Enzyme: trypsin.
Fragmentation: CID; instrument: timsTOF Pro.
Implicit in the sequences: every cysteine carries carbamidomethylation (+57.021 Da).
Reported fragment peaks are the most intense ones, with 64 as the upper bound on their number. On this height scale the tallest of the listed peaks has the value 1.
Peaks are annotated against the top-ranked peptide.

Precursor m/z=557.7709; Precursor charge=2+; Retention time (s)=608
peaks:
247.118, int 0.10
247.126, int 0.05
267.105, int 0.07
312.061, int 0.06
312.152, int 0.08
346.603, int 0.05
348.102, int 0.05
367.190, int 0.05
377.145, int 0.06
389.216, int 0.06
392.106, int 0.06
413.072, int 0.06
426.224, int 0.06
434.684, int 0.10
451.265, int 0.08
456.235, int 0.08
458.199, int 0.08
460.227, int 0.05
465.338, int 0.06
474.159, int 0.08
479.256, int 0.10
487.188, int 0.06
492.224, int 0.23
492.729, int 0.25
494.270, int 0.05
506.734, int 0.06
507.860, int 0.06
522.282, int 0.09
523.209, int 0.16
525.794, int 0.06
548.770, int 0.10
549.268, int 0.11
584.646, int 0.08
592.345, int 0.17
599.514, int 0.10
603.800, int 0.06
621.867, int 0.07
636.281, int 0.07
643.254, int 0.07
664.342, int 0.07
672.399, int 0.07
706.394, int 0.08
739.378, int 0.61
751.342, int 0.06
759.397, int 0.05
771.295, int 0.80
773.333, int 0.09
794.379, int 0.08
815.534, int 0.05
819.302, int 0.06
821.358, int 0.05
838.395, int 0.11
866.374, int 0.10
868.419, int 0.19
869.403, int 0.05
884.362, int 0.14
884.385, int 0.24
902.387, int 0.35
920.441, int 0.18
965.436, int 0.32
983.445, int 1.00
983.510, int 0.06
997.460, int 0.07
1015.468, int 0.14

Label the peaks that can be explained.
247.126 is y2 +DL; 523.209 is y4 +M[+15.9949]E; 636.281 is y5 +I; 773.333 is y6 +H; 902.387 is y7 +E; 1015.468 is y8 +I; 479.256 is b4; 592.345 is b5 +I; 739.378 is b6 +M[+15.9949]; 868.419 is b7 +E; 983.445 is b8 +D; 492.224 is b8(2+); 838.395 is y7-CH4SO; 884.385 is y7-H2O; 997.460 is y8-H2O; 965.436 is b8-H2O; 451.265 is a4; 548.770 is parent-H2O(2+); 549.268 is parent-NH3(2+); 267.105 is internal EH; 492.729 is b8(2+) M+1

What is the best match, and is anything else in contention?
VIEHIM[+15.9949]EDL
Probability correct: 0.99